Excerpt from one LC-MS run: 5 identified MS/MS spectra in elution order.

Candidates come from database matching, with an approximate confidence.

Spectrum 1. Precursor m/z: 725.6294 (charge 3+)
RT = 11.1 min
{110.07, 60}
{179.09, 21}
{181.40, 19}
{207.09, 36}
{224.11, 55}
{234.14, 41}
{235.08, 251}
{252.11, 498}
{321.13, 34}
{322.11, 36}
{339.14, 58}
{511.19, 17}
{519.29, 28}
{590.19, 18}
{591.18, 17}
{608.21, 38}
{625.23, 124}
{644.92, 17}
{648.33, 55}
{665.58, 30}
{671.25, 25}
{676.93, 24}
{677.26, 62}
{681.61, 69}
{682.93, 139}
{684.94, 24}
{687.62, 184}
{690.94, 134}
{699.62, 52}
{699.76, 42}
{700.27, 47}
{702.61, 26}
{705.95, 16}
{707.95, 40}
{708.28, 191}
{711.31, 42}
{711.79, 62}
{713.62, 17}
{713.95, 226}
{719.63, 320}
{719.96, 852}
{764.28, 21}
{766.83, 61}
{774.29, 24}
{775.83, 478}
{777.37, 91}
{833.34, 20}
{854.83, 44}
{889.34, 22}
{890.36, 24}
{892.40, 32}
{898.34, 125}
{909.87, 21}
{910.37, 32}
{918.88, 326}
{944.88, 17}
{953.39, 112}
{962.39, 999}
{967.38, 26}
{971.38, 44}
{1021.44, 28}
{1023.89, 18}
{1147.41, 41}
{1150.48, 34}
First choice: NHSGNDERDEEDEERESK (confidence 0.99)
Molecular formula: C82H127N29O41
Fragment matches:
{110.07, 60} <immonium H>
{179.09, 21} <unassigned>
{181.40, 19} <unassigned>
{207.09, 36} <unassigned>
{224.11, 55} <a2>
{234.14, 41} <y2>
{235.08, 251} <b2-NH3>
{252.11, 498} <b2>
{321.13, 34} <b3-H2O>
{322.11, 36} <b3-NH3>
{339.14, 58} <b3>
{511.19, 17} <unassigned>
{519.29, 28} <y4>
{590.19, 18} <unassigned>
{591.18, 17} <unassigned>
{608.21, 38} <b6-NH3>
{625.23, 124} <b6>
{644.92, 17} <unassigned>
{648.33, 55} <y5>
{665.58, 30} <unassigned>
{671.25, 25} <unassigned>
{676.93, 24} <unassigned>
{677.26, 62} <unassigned>
{681.61, 69} <unassigned>
{682.93, 139} <unassigned>
{684.94, 24} <unassigned>
{687.62, 184} <y17+++>
{690.94, 134} <unassigned>
{699.62, 52} <unassigned>
{699.76, 42} <b12++>
{700.27, 47} <unassigned>
{702.61, 26} <unassigned>
{705.95, 16} <unassigned>
{707.95, 40} <unassigned>
{708.28, 191} <unassigned>
{711.31, 42} <y11++>
{711.79, 62} <unassigned>
{713.62, 17} <unassigned>
{713.95, 226} <unassigned>
{719.63, 320} <parent-H2O+++>
{719.96, 852} <parent-NH3+++>
{764.28, 21} <b13++>
{766.83, 61} <y12-H2O++>
{774.29, 24} <unassigned>
{775.83, 478} <y12++>
{777.37, 91} <y6>
{833.34, 20} <y13++>
{854.83, 44} <unassigned>
{889.34, 22} <unassigned>
{890.36, 24} <y14++>
{892.40, 32} <y7>
{898.34, 125} <b15-NH3++>
{909.87, 21} <y15-H2O++>
{910.37, 32} <b8>
{918.88, 326} <y15++>
{944.88, 17} <unassigned>
{953.39, 112} <y16-H2O++>
{962.39, 999} <y16++>
{967.38, 26} <unassigned>
{971.38, 44} <b16++>
{1021.44, 28} <y8>
{1023.89, 18} <unassigned>
{1147.41, 41} <unassigned>
{1150.48, 34} <y9>

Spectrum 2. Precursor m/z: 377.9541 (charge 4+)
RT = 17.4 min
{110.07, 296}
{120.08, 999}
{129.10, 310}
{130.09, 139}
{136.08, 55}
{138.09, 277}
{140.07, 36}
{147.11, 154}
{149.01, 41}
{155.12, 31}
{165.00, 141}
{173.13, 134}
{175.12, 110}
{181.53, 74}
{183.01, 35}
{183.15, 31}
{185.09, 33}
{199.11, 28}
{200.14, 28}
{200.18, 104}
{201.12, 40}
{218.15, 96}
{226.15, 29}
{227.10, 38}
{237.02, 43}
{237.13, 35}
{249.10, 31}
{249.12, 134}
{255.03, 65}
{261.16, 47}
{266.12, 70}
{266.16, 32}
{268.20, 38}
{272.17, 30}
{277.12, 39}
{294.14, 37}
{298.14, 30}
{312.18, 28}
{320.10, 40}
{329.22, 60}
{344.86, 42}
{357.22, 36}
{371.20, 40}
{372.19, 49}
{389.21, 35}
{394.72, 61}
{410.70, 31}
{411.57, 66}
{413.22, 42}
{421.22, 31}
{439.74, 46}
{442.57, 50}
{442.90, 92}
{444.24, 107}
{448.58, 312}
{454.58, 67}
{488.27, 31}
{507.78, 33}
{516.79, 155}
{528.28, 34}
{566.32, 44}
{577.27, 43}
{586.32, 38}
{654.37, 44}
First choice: FETVHQIHKQNK (confidence 0.99)
Molecular formula: C67H105N21O19
Fragment matches:
{110.07, 296} <immonium H>
{120.08, 999} <immonium F>
{129.10, 310} <y1-H2O>
{130.09, 139} <y1-NH3>
{136.08, 55} <unassigned>
{138.09, 277} <unassigned>
{140.07, 36} <unassigned>
{147.11, 154} <y1>
{149.01, 41} <unassigned>
{155.12, 31} <unassigned>
{165.00, 141} <unassigned>
{173.13, 134} <internal-TV-CO>
{175.12, 110} <unassigned>
{181.53, 74} <unassigned>
{183.01, 35} <unassigned>
{183.15, 31} <unassigned>
{185.09, 33} <unassigned>
{199.11, 28} <unassigned>
{200.14, 28} <unassigned>
{200.18, 104} <unassigned>
{201.12, 40} <internal-TV>
{218.15, 96} <unassigned>
{226.15, 29} <unassigned>
{227.10, 38} <unassigned>
{237.02, 43} <unassigned>
{237.13, 35} <internal-VH>
{249.10, 31} <unassigned>
{249.12, 134} <a2>
{255.03, 65} <unassigned>
{261.16, 47} <y2>
{266.12, 70} <internal-HQ>
{266.16, 32} <internal-HK>
{268.20, 38} <unassigned>
{272.17, 30} <unassigned>
{277.12, 39} <b2>
{294.14, 37} <unassigned>
{298.14, 30} <unassigned>
{312.18, 28} <unassigned>
{320.10, 40} <unassigned>
{329.22, 60} <unassigned>
{344.86, 42} <y8+++>
{357.22, 36} <unassigned>
{371.20, 40} <y3-H2O>
{372.19, 49} <y3-NH3>
{389.21, 35} <y3>
{394.72, 61} <unassigned>
{410.70, 31} <unassigned>
{411.57, 66} <y10+++>
{413.22, 42} <unassigned>
{421.22, 31} <unassigned>
{439.74, 46} <y7-NH3++>
{442.57, 50} <unassigned>
{442.90, 92} <unassigned>
{444.24, 107} <unassigned>
{448.58, 312} <unassigned>
{454.58, 67} <y11+++>
{488.27, 31} <unassigned>
{507.78, 33} <unassigned>
{516.79, 155} <y8++>
{528.28, 34} <unassigned>
{566.32, 44} <y9++>
{577.27, 43} <unassigned>
{586.32, 38} <unassigned>
{654.37, 44} <y5>

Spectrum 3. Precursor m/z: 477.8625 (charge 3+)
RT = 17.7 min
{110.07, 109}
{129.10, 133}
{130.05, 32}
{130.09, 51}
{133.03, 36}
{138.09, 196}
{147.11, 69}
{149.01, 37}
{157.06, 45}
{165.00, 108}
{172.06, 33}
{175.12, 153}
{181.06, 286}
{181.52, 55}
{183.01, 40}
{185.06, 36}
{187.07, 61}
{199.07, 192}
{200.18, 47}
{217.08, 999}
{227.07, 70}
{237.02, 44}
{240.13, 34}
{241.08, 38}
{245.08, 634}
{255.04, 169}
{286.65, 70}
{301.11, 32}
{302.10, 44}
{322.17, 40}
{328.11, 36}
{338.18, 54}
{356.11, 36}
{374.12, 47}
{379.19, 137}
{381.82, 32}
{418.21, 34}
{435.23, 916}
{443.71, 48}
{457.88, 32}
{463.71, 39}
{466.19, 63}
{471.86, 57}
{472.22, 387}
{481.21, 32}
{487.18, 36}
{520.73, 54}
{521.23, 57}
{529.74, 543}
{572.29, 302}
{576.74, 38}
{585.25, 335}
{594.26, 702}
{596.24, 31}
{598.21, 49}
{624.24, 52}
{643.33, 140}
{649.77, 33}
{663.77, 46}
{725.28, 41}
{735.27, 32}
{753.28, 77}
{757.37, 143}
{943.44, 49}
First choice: DEEDGENAHPYR (confidence 0.99)
Molecular formula: C58H82N18O25
Fragment matches:
{110.07, 109} <immonium H>
{129.10, 133} <unassigned>
{130.05, 32} <unassigned>
{130.09, 51} <unassigned>
{133.03, 36} <unassigned>
{138.09, 196} <unassigned>
{147.11, 69} <unassigned>
{149.01, 37} <unassigned>
{157.06, 45} <unassigned>
{165.00, 108} <unassigned>
{172.06, 33} <unassigned>
{175.12, 153} <y1>
{181.06, 286} <unassigned>
{181.52, 55} <unassigned>
{183.01, 40} <unassigned>
{185.06, 36} <unassigned>
{187.07, 61} <internal-GE>
{199.07, 192} <unassigned>
{200.18, 47} <unassigned>
{217.08, 999} <a2>
{227.07, 70} <b2-H2O>
{237.02, 44} <unassigned>
{240.13, 34} <unassigned>
{241.08, 38} <unassigned>
{245.08, 634} <b2>
{255.04, 169} <unassigned>
{286.65, 70} <y4++>
{301.11, 32} <internal-GEN>
{302.10, 44} <internal-EDG>
{322.17, 40} <y5++>
{328.11, 36} <unassigned>
{338.18, 54} <y2>
{356.11, 36} <b3-H2O>
{374.12, 47} <b3>
{379.19, 137} <y6++>
{381.82, 32} <unassigned>
{418.21, 34} <y3-NH3>
{435.23, 916} <y3>
{443.71, 48} <y7++>
{457.88, 32} <unassigned>
{463.71, 39} <y8-NH3++>
{466.19, 63} <unassigned>
{471.86, 57} <parent-H2O+++>
{472.22, 387} <y8++>
{481.21, 32} <unassigned>
{487.18, 36} <unassigned>
{520.73, 54} <y9-H2O++>
{521.23, 57} <y9-NH3++>
{529.74, 543} <y9++>
{572.29, 302} <y4>
{576.74, 38} <unassigned>
{585.25, 335} <y10-H2O++>
{594.26, 702} <y10++>
{596.24, 31} <unassigned>
{598.21, 49} <unassigned>
{624.24, 52} <unassigned>
{643.33, 140} <y5>
{649.77, 33} <y11-H2O++>
{663.77, 46} <unassigned>
{725.28, 41} <unassigned>
{735.27, 32} <unassigned>
{753.28, 77} <unassigned>
{757.37, 143} <y6>
{943.44, 49} <y8>

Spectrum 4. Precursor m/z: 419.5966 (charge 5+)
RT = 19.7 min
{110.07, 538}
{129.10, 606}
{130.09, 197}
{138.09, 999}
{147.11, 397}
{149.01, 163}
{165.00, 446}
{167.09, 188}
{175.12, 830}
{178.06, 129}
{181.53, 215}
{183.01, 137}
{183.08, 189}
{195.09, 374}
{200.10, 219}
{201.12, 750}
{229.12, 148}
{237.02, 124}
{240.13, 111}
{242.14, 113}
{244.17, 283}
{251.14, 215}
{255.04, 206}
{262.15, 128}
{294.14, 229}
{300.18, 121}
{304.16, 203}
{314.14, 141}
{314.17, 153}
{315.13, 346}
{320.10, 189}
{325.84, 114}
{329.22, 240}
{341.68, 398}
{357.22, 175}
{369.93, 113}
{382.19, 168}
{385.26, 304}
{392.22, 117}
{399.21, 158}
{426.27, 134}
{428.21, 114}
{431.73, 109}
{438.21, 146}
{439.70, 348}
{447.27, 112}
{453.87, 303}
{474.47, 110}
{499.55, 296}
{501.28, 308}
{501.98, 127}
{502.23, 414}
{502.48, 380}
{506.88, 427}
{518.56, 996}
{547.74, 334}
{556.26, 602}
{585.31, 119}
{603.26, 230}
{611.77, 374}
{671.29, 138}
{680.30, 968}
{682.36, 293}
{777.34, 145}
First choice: AQDIIGHHQSEDRETSDR (confidence 0.99)
Molecular formula: C83H132N30O34
Fragment matches:
{110.07, 538} <immonium H>
{129.10, 606} <unassigned>
{130.09, 197} <unassigned>
{138.09, 999} <unassigned>
{147.11, 397} <unassigned>
{149.01, 163} <unassigned>
{165.00, 446} <unassigned>
{167.09, 188} <unassigned>
{175.12, 830} <y1>
{178.06, 129} <unassigned>
{181.53, 215} <unassigned>
{183.01, 137} <unassigned>
{183.08, 189} <b2-NH3>
{195.09, 374} <unassigned>
{200.10, 219} <b2>
{201.12, 750} <unassigned>
{229.12, 148} <unassigned>
{237.02, 124} <unassigned>
{240.13, 111} <unassigned>
{242.14, 113} <unassigned>
{244.17, 283} <unassigned>
{251.14, 215} <unassigned>
{255.04, 206} <unassigned>
{262.15, 128} <unassigned>
{294.14, 229} <unassigned>
{300.18, 121} <unassigned>
{304.16, 203} <unassigned>
{314.14, 141} <unassigned>
{314.17, 153} <unassigned>
{315.13, 346} <b3>
{320.10, 189} <unassigned>
{325.84, 114} <unassigned>
{329.22, 240} <unassigned>
{341.68, 398} <unassigned>
{357.22, 175} <unassigned>
{369.93, 113} <unassigned>
{382.19, 168} <y6++>
{385.26, 304} <unassigned>
{392.22, 117} <unassigned>
{399.21, 158} <unassigned>
{426.27, 134} <unassigned>
{428.21, 114} <b4>
{431.73, 109} <unassigned>
{438.21, 146} <unassigned>
{439.70, 348} <y7++>
{447.27, 112} <unassigned>
{453.87, 303} <y11+++>
{474.47, 110} <unassigned>
{499.55, 296} <y12+++>
{501.28, 308} <unassigned>
{501.98, 127} <unassigned>
{502.23, 414} <unassigned>
{502.48, 380} <unassigned>
{506.88, 427} <unassigned>
{518.56, 996} <y13+++>
{547.74, 334} <y9++>
{556.26, 602} <y14+++>
{585.31, 119} <unassigned>
{603.26, 230} <y10-NH3++>
{611.77, 374} <y10++>
{671.29, 138} <y11-H2O++>
{680.30, 968} <y11++>
{682.36, 293} <unassigned>
{777.34, 145} <y13++>

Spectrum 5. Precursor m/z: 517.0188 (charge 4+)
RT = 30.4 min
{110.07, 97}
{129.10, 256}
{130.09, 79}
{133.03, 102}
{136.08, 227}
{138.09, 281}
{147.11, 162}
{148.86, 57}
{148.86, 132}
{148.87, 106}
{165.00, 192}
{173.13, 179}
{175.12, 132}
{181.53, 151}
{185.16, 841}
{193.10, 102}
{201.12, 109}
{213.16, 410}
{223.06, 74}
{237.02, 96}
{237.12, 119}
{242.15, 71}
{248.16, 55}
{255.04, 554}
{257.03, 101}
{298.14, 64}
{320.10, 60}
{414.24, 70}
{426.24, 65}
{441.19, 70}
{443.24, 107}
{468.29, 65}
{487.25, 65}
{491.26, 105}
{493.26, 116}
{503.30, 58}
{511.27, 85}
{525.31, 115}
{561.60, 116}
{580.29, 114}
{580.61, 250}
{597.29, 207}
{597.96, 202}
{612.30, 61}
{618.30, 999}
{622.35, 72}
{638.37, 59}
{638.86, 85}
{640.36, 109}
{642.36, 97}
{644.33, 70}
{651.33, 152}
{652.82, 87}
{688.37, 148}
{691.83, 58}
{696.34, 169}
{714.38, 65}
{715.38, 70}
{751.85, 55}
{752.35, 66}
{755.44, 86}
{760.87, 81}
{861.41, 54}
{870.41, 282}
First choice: IVIGYQSHADTATKSGSTTK (confidence 0.99)
Molecular formula: C88H145N25O32
Fragment matches:
{110.07, 97} <immonium H>
{129.10, 256} <y1-H2O>
{130.09, 79} <y1-NH3>
{133.03, 102} <unassigned>
{136.08, 227} <immonium Y>
{138.09, 281} <unassigned>
{147.11, 162} <y1>
{148.86, 57} <unassigned>
{148.86, 132} <unassigned>
{148.87, 106} <unassigned>
{165.00, 192} <unassigned>
{173.13, 179} <unassigned>
{175.12, 132} <unassigned>
{181.53, 151} <unassigned>
{185.16, 841} <a2>
{193.10, 102} <unassigned>
{201.12, 109} <unassigned>
{213.16, 410} <b2>
{223.06, 74} <unassigned>
{237.02, 96} <unassigned>
{237.12, 119} <unassigned>
{242.15, 71} <unassigned>
{248.16, 55} <y2>
{255.04, 554} <unassigned>
{257.03, 101} <unassigned>
{298.14, 64} <unassigned>
{320.10, 60} <unassigned>
{414.24, 70} <unassigned>
{426.24, 65} <unassigned>
{441.19, 70} <unassigned>
{443.24, 107} <unassigned>
{468.29, 65} <unassigned>
{487.25, 65} <unassigned>
{491.26, 105} <y10++>
{493.26, 116} <y5>
{503.30, 58} <unassigned>
{511.27, 85} <unassigned>
{525.31, 115} <unassigned>
{561.60, 116} <y16+++>
{580.29, 114} <y6>
{580.61, 250} <y17+++>
{597.29, 207} <unassigned>
{597.96, 202} <unassigned>
{612.30, 61} <unassigned>
{618.30, 999} <y18+++>
{622.35, 72} <unassigned>
{638.37, 59} <unassigned>
{638.86, 85} <unassigned>
{640.36, 109} <unassigned>
{642.36, 97} <unassigned>
{644.33, 70} <unassigned>
{651.33, 152} <y19+++>
{652.82, 87} <y13++>
{688.37, 148} <unassigned>
{691.83, 58} <unassigned>
{696.34, 169} <y14++>
{714.38, 65} <unassigned>
{715.38, 70} <unassigned>
{751.85, 55} <y15-NH3++>
{752.35, 66} <y15-NH3++ isotope>
{755.44, 86} <unassigned>
{760.87, 81} <unassigned>
{861.41, 54} <y17-H2O++>
{870.41, 282} <y17++>

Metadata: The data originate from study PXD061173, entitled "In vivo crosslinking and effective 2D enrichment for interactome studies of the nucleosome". The sample under study is from Homo sapiens. Recorded for this sample: strain: K562; material: whole cells; treatment: in vivo crosslinking with DSBSO; dose: 2 mM DSBSO; extract: DBCO bead affinity enrichment of crosslinked peptides, size exclusion fractionation; fraction: SEC fraction 9. Enzyme used for proteolysis: trypsin. The mass spectrometer used was Orbitrap Eclipse, with HCD as the fragmentation method.